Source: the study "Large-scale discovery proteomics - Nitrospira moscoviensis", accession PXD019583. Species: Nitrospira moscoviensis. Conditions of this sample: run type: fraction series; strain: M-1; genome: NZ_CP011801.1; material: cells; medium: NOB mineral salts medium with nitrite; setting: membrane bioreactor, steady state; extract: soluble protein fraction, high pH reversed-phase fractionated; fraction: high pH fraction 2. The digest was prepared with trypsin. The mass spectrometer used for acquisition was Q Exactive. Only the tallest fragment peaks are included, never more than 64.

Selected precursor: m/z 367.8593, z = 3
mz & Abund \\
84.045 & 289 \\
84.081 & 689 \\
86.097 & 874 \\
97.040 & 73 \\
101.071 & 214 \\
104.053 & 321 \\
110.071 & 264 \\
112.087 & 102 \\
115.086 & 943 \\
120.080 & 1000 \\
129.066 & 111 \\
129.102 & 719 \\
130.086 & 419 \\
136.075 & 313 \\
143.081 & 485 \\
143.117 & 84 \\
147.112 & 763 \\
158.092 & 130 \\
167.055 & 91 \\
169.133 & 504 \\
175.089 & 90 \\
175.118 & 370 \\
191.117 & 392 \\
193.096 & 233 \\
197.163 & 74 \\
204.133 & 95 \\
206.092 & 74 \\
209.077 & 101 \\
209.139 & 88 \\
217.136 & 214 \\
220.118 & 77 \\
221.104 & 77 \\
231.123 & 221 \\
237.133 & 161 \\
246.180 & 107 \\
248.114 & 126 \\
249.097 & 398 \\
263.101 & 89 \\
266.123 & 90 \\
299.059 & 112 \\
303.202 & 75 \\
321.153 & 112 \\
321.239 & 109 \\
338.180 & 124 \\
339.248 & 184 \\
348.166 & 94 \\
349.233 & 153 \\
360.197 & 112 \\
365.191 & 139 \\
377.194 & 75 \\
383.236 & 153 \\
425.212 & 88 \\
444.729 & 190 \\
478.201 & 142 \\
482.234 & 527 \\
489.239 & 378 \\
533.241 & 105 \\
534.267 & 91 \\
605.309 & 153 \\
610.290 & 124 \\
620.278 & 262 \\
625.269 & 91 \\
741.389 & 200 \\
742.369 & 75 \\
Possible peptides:
* AAAFDDKHVK (99%)
Molecular formula: C49H76N14O15; Theoretical neutral mass: 1100.5615 Da; Error: -4.9 ppm; Backbone bonds with an ion: 6 of 9; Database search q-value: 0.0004; From protein: Uncharacterized protein (NITMOv2_0568, A0A0K2G824); Neutral mass: 1100.556 Da; Residues whose order the peaks leave open: D5-K7
Peak annotations:
immonium K-NH3: 84.081
immonium H: 110.071
a2: 115.086
immonium F: 120.080
y1-H2O: 129.102
y1-NH3: 130.086
b2: 143.081
y1: 147.112
y2: 246.180
y3: 383.236
y7++: 444.729
y6: 741.389
Further peaks fit a co-eluting peptide: QHVQGAGSYR (3+, m/z 368.18): y1 175.118, b2 266.123, y2 338.180, b3 365.191, y3 425.212, y4 482.234, y6 610.290